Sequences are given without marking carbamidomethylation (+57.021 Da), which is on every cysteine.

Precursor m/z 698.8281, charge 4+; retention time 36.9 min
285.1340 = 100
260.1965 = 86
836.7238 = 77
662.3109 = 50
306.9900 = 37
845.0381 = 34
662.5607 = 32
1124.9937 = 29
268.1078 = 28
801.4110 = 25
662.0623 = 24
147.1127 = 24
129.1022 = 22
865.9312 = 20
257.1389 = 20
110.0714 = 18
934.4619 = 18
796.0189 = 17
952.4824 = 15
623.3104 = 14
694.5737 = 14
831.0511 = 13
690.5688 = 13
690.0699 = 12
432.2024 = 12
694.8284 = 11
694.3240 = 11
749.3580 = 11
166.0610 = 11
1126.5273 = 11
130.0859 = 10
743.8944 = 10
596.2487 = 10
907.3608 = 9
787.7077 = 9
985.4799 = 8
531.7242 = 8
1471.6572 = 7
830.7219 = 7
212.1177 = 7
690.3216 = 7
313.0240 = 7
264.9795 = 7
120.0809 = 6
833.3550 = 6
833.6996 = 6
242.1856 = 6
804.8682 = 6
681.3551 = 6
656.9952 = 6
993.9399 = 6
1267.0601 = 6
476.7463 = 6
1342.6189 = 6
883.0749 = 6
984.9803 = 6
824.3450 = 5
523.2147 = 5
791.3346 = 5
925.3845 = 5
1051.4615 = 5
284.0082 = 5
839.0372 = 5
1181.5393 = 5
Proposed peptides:
  FHFDNYTHEDTSSPQSRPLASDLK (90%)
Elemental formula: C122H178N34O42; Monoisotopic mass: 2791.2838 Da; Mass error: -0.2 ppm; Matched intensity: 70%; Bonds covered: 11 of 23; Species: Homo sapiens; Stretches of unproven order: N5-Y6, T11-D22
Peak identities: 285.1340 [b2]; 260.1965 [y2]; 836.7238 [y22+++]; 662.3109 [y23++++ iso1]; 845.0381 [b22+++]; 662.5607 [y23++++ iso2]; 801.4110 [y15++]; 662.0623 [y23++++]; 147.1127 [y1]; 129.1022 [y1-H2O]; 865.9312 [y16++]; 257.1389 [a2]; 110.0714 [H immonium]; 934.4619 [y17++]; 623.3104 [y17+++]; 694.5737 [precursor-NH3++++]; 432.2024 [b3]; 694.8284 [precursor-NH3++++ iso1]; 694.3240 [precursor-H2O++++]; 749.3580 [y20+++]; 130.0859 [y1-NH3]; 743.8944 [y14++]; 596.2487 [b9++]; 787.7077 [y21+++]; 985.4799 [y18++ iso1]; 531.7242 [b8++]; 120.0809 [F immonium]; 242.1856 [y2-H2O]; 656.9952 [y18+++]; 1267.0601 [b22++]; 984.9803 [y18++]; 824.3450 [b6]; 523.2147 [b8-NH3++]; 925.3845 [b7]

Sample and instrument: Taxonomy: Homo sapiens. The peptides come from proteins digested with trypsin. Fragmentation = HCD.